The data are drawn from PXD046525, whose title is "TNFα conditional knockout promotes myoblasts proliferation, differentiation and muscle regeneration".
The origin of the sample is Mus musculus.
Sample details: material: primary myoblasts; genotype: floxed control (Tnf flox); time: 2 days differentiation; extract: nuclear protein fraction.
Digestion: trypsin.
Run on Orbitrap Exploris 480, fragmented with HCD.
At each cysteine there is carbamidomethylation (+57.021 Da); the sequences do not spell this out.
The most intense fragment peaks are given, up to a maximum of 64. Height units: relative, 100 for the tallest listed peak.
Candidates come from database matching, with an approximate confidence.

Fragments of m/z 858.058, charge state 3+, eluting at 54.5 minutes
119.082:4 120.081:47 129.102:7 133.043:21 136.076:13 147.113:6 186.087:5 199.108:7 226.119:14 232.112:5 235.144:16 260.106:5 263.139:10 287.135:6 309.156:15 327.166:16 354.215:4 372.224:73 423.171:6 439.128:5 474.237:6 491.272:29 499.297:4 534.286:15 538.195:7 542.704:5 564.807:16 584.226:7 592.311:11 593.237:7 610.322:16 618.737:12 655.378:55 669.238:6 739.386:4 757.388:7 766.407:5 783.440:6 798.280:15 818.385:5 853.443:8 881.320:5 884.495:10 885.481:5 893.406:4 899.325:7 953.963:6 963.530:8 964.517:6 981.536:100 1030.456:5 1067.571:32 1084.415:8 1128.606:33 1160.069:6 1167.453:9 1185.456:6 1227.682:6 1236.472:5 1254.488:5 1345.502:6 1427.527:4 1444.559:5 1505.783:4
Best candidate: VYCN(+0.98)METGQTCVFPTQPSVPQK
How sure: very high
Alternatives: n/a
Modifications: deamidation on N4
Chemical formula: C110H170N28O37S3
Theoretical neutral mass: 2571.1444 Da
Explained intensity: 78%
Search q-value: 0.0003
Measured neutral mass: 2571.152 Da
Stretches of unproven order: V1-Y2, G8-Q9, P14-T15, P17-V19, P20-Q21
Fragment matches:
| m/z | ion |
|---|---|
| 147.11 | y1 |
| 372.22 | y3 |
| 655.38 | y6 |
| 783.44 | y7 |
| 981.54 | y9 |
| 491.27 | y9^2 |
| 1128.61 | y10 |
| 564.81 | y10^2 |
| 1227.68 | y11 |
| 263.14 | b2 |
| 423.17 | b3 |
| 538.20 | b4 |
| 669.24 | b5 |
| 798.28 | b6 |
| 899.33 | b7 |
| 1084.42 | b9 |
| 1185.46 | b10 |
| 1444.56 | b12 |
| 129.10 | y1-H2O |
| 354.22 | y3-H2O |
| 766.41 | y7-NH3 |
| 963.53 | y9-H2O |
| 964.52 | y9-NH3 |
| 881.32 | b7-H2O |
| 1167.45 | b10-H2O |
| 1427.53 | b12-NH3 |
| 235.14 | a2 |
| 186.09 | internal-GQ |
| 199.11 | internal-PT |
| 226.12 | internal-QP |
| 232.11 | internal-CV-CO |
| 260.11 | internal-CV |
| 287.14 | internal-TGQ |
| 309.16 | internal-PTQ-H2O |
| 327.17 | internal-PTQ |
| 439.13 | internal-YCN(+0.98) |
| 474.24 | internal-FPTQ |
| 610.32 | internal-PTQPSV |
| 120.08 | imm(F) |
| 133.04 | imm(C(cam)) |
| 136.08 | imm(Y) |